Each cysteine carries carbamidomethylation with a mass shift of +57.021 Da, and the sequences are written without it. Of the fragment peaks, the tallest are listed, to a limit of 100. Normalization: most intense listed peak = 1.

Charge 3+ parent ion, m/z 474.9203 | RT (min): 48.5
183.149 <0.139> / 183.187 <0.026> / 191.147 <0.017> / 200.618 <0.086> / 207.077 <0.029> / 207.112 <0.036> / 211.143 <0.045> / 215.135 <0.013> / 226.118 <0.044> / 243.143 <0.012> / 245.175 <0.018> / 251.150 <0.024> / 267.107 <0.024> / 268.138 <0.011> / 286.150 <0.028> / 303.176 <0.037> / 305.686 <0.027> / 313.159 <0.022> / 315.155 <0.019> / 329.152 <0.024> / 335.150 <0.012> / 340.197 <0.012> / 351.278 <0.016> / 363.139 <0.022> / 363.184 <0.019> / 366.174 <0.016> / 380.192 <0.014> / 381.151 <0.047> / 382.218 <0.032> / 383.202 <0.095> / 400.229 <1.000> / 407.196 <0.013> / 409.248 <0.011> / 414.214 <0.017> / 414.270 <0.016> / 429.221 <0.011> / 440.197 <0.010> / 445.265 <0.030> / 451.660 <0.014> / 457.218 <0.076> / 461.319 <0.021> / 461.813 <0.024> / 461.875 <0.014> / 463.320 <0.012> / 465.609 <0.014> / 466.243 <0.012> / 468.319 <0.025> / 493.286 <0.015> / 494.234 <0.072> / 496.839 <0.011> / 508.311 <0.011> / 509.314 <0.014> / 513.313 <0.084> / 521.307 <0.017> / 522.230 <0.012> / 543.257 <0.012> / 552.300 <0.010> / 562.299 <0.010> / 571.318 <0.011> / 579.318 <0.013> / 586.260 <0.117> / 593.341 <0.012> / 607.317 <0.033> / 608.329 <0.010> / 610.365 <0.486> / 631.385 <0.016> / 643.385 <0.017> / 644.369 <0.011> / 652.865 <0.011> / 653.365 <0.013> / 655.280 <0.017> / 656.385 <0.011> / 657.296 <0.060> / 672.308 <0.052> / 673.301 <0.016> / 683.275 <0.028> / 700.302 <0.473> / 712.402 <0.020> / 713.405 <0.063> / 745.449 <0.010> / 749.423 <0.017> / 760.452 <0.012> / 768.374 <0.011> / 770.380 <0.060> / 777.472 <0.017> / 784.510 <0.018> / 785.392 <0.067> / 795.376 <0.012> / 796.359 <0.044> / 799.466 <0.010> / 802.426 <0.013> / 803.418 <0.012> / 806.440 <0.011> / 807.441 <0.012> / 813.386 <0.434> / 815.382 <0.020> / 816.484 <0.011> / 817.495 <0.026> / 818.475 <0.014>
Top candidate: [Carbamyl]-YLHENLPIPQR (prob. 99%)
Precursor mass error: -1.7 ppm
Source protein: Delta-1-pyrroline-5-carboxylate synthase (ALDH18A1, P54886)
Peak annotations:
183.149,int. LP-CO
200.618,y3^2
207.077,b1
211.143,int. LP
226.118,int. PQ
251.150,int. LH
267.107,int. HE
286.150,y2-NH3
303.176,y2
305.686,y5^2
363.139,int. HEN-H2O
380.192,int. LHE
381.151,int. HEN
382.218,y3-H2O
383.202,y3-NH3
400.229,y3
407.196,b6^2
429.221,a3
457.218,b3
494.234,int. LHEN
513.313,y4
552.300,y9^2
586.260,b4
593.341,y5-NH3
610.365,y5
672.308,a5
683.275,b5-NH3
700.302,b5
785.392,a6
795.376,b6-H2O
796.359,b6-NH3
813.386,b6

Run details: The sample was sourced from Homo sapiens. Recorded for this sample: strain: BT-474; material: cultured breast cancer cells; extract: full proteome, hydrophilic strong anion exchange fractionation; fraction: 8. The protein sample was treated with trypsin for digestion. Fragment ions were generated by HCD.